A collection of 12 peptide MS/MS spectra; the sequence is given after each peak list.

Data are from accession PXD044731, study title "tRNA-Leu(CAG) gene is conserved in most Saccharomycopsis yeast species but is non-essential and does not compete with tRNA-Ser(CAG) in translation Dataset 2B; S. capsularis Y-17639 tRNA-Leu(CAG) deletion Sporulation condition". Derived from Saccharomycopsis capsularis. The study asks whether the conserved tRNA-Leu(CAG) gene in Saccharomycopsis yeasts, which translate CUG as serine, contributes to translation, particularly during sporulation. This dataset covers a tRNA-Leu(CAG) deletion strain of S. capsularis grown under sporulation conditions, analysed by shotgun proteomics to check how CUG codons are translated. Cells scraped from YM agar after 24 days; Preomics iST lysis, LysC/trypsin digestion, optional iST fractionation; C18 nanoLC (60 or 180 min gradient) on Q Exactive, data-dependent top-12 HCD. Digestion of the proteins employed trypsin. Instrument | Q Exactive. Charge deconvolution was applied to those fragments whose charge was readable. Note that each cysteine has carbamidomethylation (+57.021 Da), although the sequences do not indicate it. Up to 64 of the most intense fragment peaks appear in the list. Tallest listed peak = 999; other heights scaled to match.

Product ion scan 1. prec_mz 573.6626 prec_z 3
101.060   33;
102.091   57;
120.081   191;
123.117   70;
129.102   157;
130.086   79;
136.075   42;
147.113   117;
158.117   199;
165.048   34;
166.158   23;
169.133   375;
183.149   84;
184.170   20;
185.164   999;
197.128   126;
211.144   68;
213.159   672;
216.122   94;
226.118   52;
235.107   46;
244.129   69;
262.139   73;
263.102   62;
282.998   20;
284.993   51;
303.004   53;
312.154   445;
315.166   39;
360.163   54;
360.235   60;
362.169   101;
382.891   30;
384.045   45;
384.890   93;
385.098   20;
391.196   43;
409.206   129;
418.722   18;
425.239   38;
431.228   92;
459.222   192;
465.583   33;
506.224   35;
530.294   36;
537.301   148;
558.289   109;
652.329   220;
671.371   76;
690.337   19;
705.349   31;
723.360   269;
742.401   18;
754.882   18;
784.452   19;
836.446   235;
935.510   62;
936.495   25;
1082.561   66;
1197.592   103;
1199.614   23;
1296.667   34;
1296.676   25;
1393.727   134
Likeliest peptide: IVLPVDFVIADKFDK (confidence 0.99)
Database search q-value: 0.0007 | Observed mass: 1717.966 Da | Order not shown by the fragments: I1-V2
Interpreted peaks: immonium F at 120.08, y1-H2O at 129.10, y1-NH3 at 130.09, y1 at 147.11, internal PV-CO at 169.13, internal LP-CO at 183.15, a2 at 185.16, internal PV at 197.13, internal LP at 211.14, b2 at 213.16, internal DF-CO at 235.11, y2-H2O at 244.13, y2 at 262.14, internal DF at 263.10, internal PVD at 312.15, internal ADK at 315.17, internal VDF at 362.17, y3-H2O at 391.20, y3 at 409.21, y7 2+ at 418.72, internal LPVD at 425.24, internal PVDF at 459.22, internal DKFD at 506.22, y4 at 537.30, internal PVDFV at 558.29, y5 at 652.33, internal PVDFVI at 671.37, y6-H2O at 705.35, y6 at 723.36, b7 at 784.45, y7 at 836.45, y8 at 935.51, y9 at 1082.56, y10 at 1197.59, y11 at 1296.68, y12 at 1393.73

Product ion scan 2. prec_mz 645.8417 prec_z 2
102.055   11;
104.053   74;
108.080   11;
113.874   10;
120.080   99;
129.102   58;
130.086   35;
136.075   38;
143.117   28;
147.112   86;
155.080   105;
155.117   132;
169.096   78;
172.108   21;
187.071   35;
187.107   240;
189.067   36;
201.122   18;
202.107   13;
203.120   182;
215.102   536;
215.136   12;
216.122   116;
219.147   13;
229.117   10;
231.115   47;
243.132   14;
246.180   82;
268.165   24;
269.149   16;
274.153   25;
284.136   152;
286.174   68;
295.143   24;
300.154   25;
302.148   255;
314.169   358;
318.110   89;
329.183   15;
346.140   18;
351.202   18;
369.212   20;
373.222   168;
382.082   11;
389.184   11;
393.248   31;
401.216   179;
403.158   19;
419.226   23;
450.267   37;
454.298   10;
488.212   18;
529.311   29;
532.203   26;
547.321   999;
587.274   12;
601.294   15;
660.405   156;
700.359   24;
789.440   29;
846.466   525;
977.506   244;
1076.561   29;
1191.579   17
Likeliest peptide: VDVMGEIPGFVK (confidence 0.99)
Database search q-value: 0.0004 | Observed mass: 1289.669 Da | Order not shown by the fragments: V1-D2
Interpreted peaks: immonium E at 102.06, immonium M at 104.05, immonium F at 120.08, y1-H2O at 129.10, y1-NH3 at 130.09, y1 at 147.11, internal PG at 155.08, internal GE at 187.07, a2 at 187.11, internal MG at 189.07, internal VM-CO at 203.12, b2 at 215.10, internal EI-CO at 215.14, internal VM at 231.12, internal EI at 243.13, y2 at 246.18, internal IPG at 268.17, a3 at 286.17, internal GEI at 300.15, internal PGF at 302.15, b3 at 314.17, internal MGE at 318.11, internal DVM at 346.14, y3 at 393.25, internal PGFV at 401.22, y4 at 450.27, y5 at 547.32, y6 at 660.41, y7 at 789.44, y8 at 846.47, y9 at 977.51

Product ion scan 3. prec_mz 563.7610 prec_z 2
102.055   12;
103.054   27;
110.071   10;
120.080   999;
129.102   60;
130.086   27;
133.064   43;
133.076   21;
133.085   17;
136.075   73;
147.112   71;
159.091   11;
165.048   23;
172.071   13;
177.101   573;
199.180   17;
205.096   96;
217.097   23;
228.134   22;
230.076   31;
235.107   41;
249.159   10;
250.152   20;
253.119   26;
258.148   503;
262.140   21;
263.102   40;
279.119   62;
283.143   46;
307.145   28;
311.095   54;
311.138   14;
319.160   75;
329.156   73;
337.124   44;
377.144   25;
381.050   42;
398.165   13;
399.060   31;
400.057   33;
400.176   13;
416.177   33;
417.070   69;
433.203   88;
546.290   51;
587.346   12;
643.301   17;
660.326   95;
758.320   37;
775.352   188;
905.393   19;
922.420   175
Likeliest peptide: GFFDNLNGDK (confidence 0.99)
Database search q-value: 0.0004 | Observed mass: 1125.507 Da | Order not shown by the fragments: G1-F2
Interpreted peaks: immonium F at 120.08, y1-H2O at 129.10, y1-NH3 at 130.09, y1 at 147.11, internal NG at 172.07, a2 at 177.10, b2 at 205.10, internal NL at 228.13, internal DN at 230.08, internal FD-CO at 235.11, y2 at 262.14, internal FD at 263.10, y3 at 319.16, internal FDN at 377.14, y4-NH3 at 416.18, y4 at 433.20, y5 at 546.29, y6-NH3 at 643.30, y6 at 660.33, y7-NH3 at 758.32, y7 at 775.35, y8-NH3 at 905.39, y8 at 922.42

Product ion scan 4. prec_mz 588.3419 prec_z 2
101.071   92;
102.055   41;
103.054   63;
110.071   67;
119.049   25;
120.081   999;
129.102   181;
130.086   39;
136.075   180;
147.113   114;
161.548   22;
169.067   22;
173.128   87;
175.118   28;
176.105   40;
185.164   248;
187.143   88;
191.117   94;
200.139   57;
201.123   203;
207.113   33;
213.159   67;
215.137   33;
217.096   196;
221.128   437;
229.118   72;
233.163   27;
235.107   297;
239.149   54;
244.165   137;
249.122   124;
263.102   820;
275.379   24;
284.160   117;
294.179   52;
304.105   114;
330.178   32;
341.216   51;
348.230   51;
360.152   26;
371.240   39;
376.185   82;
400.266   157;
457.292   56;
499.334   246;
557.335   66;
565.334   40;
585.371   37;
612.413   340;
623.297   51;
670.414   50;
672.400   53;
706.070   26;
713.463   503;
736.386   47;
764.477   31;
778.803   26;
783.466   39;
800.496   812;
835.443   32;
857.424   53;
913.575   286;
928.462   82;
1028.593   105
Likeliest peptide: FDLSTLVRPK (confidence 0.99)
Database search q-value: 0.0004 | Observed mass: 1174.669 Da | Order not shown by the fragments: none
Interpreted peaks: immonium F at 120.08, y1-H2O at 129.10, y1-NH3 at 130.09, y1 at 147.11, internal LS-CO at 173.13, internal LV-CO at 185.16, internal TL-CO at 187.14, internal LS at 201.12, internal LV at 213.16, internal TL at 215.14, internal DL at 229.12, a2 at 235.11, y2 at 244.17, b2 at 263.10, y6-H2O 2+ at 348.23, b3 at 376.19, y3 at 400.27, y8 2+ at 457.29, y4 at 499.33, y5 at 612.41, y6 at 713.46, y7-NH3 at 783.47, y7 at 800.50, y8 at 913.58, y9 at 1028.59

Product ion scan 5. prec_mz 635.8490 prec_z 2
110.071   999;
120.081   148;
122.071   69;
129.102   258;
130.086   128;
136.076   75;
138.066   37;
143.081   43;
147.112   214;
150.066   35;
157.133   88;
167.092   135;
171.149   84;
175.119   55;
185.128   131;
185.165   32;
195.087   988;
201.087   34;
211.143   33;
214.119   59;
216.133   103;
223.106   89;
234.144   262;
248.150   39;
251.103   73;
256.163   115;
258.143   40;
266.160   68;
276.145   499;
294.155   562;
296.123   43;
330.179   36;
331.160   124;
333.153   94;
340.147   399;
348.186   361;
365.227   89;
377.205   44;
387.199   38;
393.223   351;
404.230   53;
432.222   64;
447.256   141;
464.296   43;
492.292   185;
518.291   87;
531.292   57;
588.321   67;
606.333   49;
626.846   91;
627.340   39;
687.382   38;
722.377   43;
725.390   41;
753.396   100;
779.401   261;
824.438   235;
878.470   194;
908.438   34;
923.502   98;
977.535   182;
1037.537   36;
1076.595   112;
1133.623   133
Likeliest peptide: HGVVVGGFAVNSK (confidence 0.99)
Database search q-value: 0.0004 | Observed mass: 1269.683 Da | Order not shown by the fragments: none
Interpreted peaks: immonium H at 110.07, immonium F at 120.08, y1-H2O at 129.10, y1-NH3 at 130.09, y1 at 147.11, a2 at 167.09, b2 at 195.09, internal VN at 214.12, y2-H2O at 216.13, y2 at 234.14, internal GVV at 256.16, a3 at 266.16, b3-H2O at 276.15, b3 at 294.16, y3-H2O at 330.18, y3-NH3 at 331.16, internal GGFA at 333.15, y3 at 348.19, a4 at 365.23, b8 2+ at 377.21, b4 at 393.22, internal FAVN at 432.22, y4 at 447.26, a5 at 464.30, b5 at 492.29, y5 at 518.29, b7-H2O at 588.32, b7 at 606.33, precursor-H2O 2+ at 626.85, precursor-NH3 2+ at 627.34, y7 at 722.38, b8 at 753.40, y8 at 779.40, b9 at 824.44, y9 at 878.47, b10 at 923.50, y10 at 977.54, b11 at 1037.54, y11 at 1076.60, y12 at 1133.62

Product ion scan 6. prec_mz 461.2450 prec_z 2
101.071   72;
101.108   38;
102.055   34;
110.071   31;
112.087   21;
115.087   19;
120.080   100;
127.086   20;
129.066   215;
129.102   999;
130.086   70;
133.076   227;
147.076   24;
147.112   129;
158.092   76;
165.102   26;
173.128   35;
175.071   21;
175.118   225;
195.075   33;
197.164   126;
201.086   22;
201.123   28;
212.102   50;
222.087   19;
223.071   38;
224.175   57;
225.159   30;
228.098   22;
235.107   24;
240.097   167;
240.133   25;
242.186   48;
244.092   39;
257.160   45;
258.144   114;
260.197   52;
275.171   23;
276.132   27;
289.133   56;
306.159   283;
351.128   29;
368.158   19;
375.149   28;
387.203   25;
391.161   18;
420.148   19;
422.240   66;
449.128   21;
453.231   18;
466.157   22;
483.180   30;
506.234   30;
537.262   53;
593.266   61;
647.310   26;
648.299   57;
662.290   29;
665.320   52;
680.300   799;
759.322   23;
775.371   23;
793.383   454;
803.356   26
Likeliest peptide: KLSSAEMR (confidence 0.99)
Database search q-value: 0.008 | Observed mass: 920.475 Da | Order not shown by the fragments: A5-E6
Interpreted peaks: a1 at 101.11, immonium E at 102.06, immonium R-NH3 at 112.09, y1-NH3 at 158.09, y1 at 175.12, b2-H2O at 224.18, b2-NH3 at 225.16, b2 at 242.19, y2-NH3 at 289.13, y2 at 306.16, internal SSAE at 375.15, y4 at 506.23, y5 at 593.27, y6-H2O at 662.29, y6 at 680.30, y7-H2O at 775.37, y7 at 793.38

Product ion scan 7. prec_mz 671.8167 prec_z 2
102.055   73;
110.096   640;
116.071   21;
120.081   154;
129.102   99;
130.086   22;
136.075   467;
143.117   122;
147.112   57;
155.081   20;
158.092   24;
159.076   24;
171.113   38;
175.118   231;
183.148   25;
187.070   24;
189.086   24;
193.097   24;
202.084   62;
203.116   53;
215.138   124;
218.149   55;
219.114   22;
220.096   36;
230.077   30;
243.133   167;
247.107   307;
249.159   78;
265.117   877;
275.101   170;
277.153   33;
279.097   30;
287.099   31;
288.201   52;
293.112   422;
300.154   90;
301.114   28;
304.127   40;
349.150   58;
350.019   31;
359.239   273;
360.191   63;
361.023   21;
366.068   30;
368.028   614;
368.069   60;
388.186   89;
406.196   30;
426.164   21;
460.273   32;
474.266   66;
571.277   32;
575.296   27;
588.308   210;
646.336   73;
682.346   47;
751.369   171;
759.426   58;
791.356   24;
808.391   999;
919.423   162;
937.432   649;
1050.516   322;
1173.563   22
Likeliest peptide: EYLEGYNDALR (confidence 0.99)
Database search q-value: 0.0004 | Observed mass: 1341.619 Da | Order not shown by the fragments: E1-Y2
Interpreted peaks: a1 at 102.06, immonium Y at 136.08, y1-NH3 at 158.09, internal EG-CO at 159.08, y1 at 175.12, internal EG at 187.07, internal LE-CO at 215.14, internal ND at 230.08, internal LE at 243.13, internal YL-CO at 249.16, a2 at 265.12, b2-H2O at 275.10, internal YL at 277.15, y2 at 288.20, b2 at 293.11, internal LEG at 300.15, internal NDA at 301.11, y3 at 359.24, b3-H2O at 388.19, b3 at 406.20, y4 at 474.27, y5-NH3 at 571.28, y5 at 588.31, y6 at 751.37, y7 at 808.39, y8-H2O at 919.42, y8 at 937.43, y9 at 1050.52

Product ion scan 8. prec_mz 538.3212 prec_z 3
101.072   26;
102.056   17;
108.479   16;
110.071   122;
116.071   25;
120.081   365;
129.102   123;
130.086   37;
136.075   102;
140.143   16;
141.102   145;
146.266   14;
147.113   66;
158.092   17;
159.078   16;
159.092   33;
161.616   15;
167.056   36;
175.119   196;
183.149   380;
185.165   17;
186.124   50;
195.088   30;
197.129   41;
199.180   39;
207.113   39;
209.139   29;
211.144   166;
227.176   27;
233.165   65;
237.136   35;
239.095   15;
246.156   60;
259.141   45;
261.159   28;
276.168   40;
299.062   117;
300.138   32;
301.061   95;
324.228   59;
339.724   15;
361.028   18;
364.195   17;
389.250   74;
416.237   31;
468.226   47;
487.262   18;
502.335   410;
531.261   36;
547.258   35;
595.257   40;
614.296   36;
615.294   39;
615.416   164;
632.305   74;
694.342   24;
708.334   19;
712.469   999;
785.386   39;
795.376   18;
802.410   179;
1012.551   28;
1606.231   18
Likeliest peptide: KMVDTLNVPILLTR (confidence 0.99)
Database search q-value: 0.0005 | Observed mass: 1611.942 Da | Order not shown by the fragments: K1-N7
Interpreted peaks: y1-NH3 at 158.09, y1 at 175.12, internal PI-CO at 183.15, y3-H2O 2+ at 186.12, internal VP at 197.13, internal IL-CO at 199.18, internal PI at 211.14, internal IL at 227.18, y2-NH3 at 259.14, y2 at 276.17, internal PIL at 324.23, y3 at 389.25, y4 at 502.34, y5 at 615.42, y6 at 712.47, b7-NH3 at 785.39, b7 at 802.41

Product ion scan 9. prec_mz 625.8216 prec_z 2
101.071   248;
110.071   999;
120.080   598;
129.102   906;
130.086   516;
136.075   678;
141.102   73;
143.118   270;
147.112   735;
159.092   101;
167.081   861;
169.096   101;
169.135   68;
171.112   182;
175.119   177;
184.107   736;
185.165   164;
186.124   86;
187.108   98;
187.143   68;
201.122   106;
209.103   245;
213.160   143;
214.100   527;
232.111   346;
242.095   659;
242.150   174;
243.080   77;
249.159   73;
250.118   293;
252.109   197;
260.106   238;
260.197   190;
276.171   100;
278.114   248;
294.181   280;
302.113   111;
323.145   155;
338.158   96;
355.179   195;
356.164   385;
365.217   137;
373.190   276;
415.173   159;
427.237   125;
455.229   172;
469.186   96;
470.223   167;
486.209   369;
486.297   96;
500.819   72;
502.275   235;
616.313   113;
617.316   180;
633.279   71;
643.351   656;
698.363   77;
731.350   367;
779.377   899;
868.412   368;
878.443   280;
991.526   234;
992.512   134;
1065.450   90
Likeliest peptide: QMLVYNHAFK (confidence 0.99)
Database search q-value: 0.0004 | Observed mass: 1249.629 Da | Order not shown by the fragments: Q1-M2
Interpreted peaks: a1 at 101.07, immonium H at 110.07, immonium F at 120.08, y1-H2O at 129.10, y1-NH3 at 130.09, immonium Y at 136.08, y1 at 147.11, internal LV-CO at 185.17, internal HA at 209.10, internal LV at 213.16, a2 at 232.11, b2-H2O at 242.10, b2-NH3 at 243.08, internal YN-CO at 250.12, internal NH at 252.11, b2 at 260.11, y2-H2O at 276.17, internal YN at 278.11, y2 at 294.18, internal NHA at 323.15, b3-H2O at 355.18, b3-NH3 at 356.16, y3 at 365.22, b3 at 373.19, internal YNH at 415.17, b4-NH3 at 455.23, b8-H2O 2+ at 470.22, internal YNHA at 486.21, y4 at 502.28, y5 at 616.31, precursor-NH3 2+ at 617.32, b6-H2O at 731.35, y6 at 779.38, b7-H2O at 868.41, y7 at 878.44, y8 at 991.53

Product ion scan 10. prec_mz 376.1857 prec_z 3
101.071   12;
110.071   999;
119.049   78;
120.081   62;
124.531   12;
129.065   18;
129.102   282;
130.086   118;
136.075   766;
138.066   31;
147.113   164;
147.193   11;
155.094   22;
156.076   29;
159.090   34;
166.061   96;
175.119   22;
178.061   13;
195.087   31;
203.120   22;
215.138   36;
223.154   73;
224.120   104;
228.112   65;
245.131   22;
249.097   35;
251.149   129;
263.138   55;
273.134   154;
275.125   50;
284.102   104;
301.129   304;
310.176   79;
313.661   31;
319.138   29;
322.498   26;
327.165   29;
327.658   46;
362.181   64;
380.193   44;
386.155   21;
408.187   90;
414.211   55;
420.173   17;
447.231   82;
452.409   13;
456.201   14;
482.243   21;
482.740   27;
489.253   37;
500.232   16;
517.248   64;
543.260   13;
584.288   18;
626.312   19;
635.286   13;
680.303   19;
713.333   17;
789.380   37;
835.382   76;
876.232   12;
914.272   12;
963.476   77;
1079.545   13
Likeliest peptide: YHLEHHYK (confidence 0.99)
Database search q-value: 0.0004 | Observed mass: 1125.535 Da | Order not shown by the fragments: none
Interpreted peaks: immonium H at 110.07, y1-H2O at 129.10, y1-NH3 at 130.09, immonium Y at 136.08, y1 at 147.11, internal HL-CO at 223.15, y3 2+ at 224.12, internal HL at 251.15, a2 at 273.13, internal HH at 275.13, b2 at 301.13, y2 at 310.18, internal HLE-H2O at 362.18, internal HLE at 380.19, b3 at 414.21, y3 at 447.23, y7 2+ at 482.24, internal HLEH at 517.25, b4 at 543.26, y4 at 584.29, b5 at 680.30, y5 at 713.33, y7 at 963.48

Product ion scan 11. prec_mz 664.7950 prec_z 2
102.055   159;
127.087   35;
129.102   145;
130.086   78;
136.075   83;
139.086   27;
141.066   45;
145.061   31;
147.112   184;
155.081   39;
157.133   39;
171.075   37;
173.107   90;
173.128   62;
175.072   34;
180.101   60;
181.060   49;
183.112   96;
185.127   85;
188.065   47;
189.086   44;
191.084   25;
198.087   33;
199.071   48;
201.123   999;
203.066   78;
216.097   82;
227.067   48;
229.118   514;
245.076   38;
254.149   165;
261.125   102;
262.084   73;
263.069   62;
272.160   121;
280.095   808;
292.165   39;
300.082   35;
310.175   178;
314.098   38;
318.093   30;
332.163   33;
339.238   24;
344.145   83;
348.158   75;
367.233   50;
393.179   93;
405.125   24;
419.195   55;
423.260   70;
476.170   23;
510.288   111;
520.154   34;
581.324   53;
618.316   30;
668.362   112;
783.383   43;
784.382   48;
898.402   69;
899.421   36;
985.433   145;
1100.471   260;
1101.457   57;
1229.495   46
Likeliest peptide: VEDGDDSSTLYK (confidence 0.99)
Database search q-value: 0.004 | Observed mass: 1327.575 Da | Order not shown by the fragments: V1-E2, G4-T9
Interpreted peaks: immonium E at 102.06, y1-H2O at 129.10, y1-NH3 at 130.09, immonium Y at 136.08, y1 at 147.11, internal ST-H2O at 171.08, internal SS at 175.07, internal ST at 189.09, a2 at 201.12, internal DS at 203.07, internal ED-H2O at 227.07, b2 at 229.12, internal ED at 245.08, y2-H2O at 292.17, internal DDS-H2O at 300.08, y2 at 310.18, internal DDS at 318.09, b3 at 344.15, internal DDSS at 405.13, y3 at 423.26, y9 at 985.43, y10 at 1100.47

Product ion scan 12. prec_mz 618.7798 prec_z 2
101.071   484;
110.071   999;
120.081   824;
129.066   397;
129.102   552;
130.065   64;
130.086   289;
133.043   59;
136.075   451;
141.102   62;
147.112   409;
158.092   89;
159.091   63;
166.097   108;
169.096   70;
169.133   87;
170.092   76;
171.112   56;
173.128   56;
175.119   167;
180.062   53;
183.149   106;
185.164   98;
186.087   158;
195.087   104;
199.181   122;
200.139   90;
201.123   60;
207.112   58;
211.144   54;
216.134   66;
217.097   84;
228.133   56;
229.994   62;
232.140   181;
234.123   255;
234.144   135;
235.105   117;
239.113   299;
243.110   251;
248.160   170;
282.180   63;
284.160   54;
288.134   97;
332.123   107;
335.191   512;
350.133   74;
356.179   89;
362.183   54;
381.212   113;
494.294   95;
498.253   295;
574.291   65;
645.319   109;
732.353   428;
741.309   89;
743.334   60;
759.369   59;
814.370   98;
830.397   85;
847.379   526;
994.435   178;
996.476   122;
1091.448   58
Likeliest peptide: GANFDSFYSTK (confidence 0.99)
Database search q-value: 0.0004 | Observed mass: 1235.545 Da | Order not shown by the fragments: G1-A2
Interpreted peaks: a2 at 101.07, immonium F at 120.08, b2 at 129.07, y1-H2O at 129.10, y1-NH3 at 130.09, immonium Y at 136.08, y1 at 147.11, internal AN-CO at 158.09, internal AN at 186.09, internal SF-CO at 207.11, internal SF-H2O at 217.10, internal SF at 235.11, b3 at 243.11, y2 at 248.16, internal FDS-H2O at 332.12, y3 at 335.19, internal FDS at 350.13, y4 at 498.25, y5 at 645.32, y6 at 732.35, y7 at 847.38